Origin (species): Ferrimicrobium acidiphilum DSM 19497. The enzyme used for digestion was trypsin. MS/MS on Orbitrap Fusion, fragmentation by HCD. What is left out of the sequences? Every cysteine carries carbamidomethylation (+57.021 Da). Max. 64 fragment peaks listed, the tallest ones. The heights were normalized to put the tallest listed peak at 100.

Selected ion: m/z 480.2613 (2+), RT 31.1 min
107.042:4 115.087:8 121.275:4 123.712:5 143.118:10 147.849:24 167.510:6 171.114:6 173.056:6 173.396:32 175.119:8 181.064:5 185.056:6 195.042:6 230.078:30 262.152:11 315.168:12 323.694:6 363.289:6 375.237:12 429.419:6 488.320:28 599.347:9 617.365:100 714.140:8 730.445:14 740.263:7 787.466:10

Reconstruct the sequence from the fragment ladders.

Precursor at m/z 480.2613 and 2+, hence neutral mass 958.508 Da.

y ladder, read from the C-terminal end, beginning with water plus a proton (19.018):
y1 175.119: +156.101 = R
y2 262.152: +87.033 = S
y3 375.237: +113.085 = L/I
y4 488.320: +113.083 = L/I
y5 617.365: +129.045 = E
y6 730.445: +113.080 = L/I
y7 787.466: +57.021 = G
Last y ion to whole peptide (MH+): 172.05 = tentatively D + G, order unknown

b-ion series, N-terminus onward, starting at 1.007 (a proton):
b2 173.056: +172.049 = tentatively D + G, order unknown
b3 230.078: +57.022 = G

The steps fix [172.049 Da]GLELLSR, where a mass stands for residues that they leave open. L = Leu or Ile.

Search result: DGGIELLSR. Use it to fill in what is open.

172.049 = DG (calculated 172.048)
Calculated mass 958.508 Da; observed 958.508 Da.

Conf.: high
Annotation: y1 175.119; y2 262.152; y3 375.237; y4 488.320; y5 617.365; y6 730.445; y7 787.466; b2 173.056; b3 230.078; y5-H2O 599.347; int GI-CO 143.118; int GI 171.114